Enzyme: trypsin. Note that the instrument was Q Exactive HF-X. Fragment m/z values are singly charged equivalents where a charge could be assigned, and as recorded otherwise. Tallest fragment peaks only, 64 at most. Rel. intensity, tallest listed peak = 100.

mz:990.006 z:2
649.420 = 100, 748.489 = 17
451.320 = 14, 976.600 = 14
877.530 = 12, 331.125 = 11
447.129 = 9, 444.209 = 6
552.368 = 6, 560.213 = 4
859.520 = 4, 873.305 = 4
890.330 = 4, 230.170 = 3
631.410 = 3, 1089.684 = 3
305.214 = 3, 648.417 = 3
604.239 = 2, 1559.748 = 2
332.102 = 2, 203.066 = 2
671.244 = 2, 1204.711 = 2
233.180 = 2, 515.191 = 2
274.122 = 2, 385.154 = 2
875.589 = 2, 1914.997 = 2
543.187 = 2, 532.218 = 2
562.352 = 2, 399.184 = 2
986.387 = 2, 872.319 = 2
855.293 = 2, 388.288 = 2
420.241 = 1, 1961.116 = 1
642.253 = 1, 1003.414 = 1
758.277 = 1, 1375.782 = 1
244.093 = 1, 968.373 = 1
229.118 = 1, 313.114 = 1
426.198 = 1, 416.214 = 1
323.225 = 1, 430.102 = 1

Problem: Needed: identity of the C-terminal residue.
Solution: Lysine, i.e. K.

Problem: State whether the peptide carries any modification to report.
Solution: Yes. Present: carbamidomethylation on C5 and a TMTpro tag on K15.

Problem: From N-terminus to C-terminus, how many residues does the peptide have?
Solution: The peptide has 15 residues.

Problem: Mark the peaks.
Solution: 451.320 [y1 +K(+304.21)], 552.368 [y2 +T], 649.420 [y3 +P], 748.489 [y4 +V], 877.530 [y5 +E], 976.600 [y6 +V], 1089.684 [y7 +I], 1204.711 [y8 +D], 1375.782 [y10 +GN], 203.066 [b2 +SD], 331.125 [b3 +Q], 444.209 [b4 +L], 604.239 [b5 +C(+57.02)], 890.330 [b8 +GND], 1003.414 [b9 +I], 631.410 [y3-18], 859.520 [y5-18], 313.114 [b3-18], 426.198 [b4-18], 758.277 [b7-17], 872.319 [b8-18], 873.305 [b8-17], 986.387 [b9-17], 416.214 [a4], 229.118 [int. DI], 244.093 [int. DQ], 274.122 [int. LC(+57.02)], 332.102 [int. C(+57.02)GN], 447.129 [int. C(+57.02)GND], 305.214 [whole tag]

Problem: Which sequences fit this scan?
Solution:
#1 SDQLC(+57.02)GNDIVEVPTK(+304.21) [99%]

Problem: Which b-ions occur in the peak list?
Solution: b2, b3, b4, b5, b8 and b9.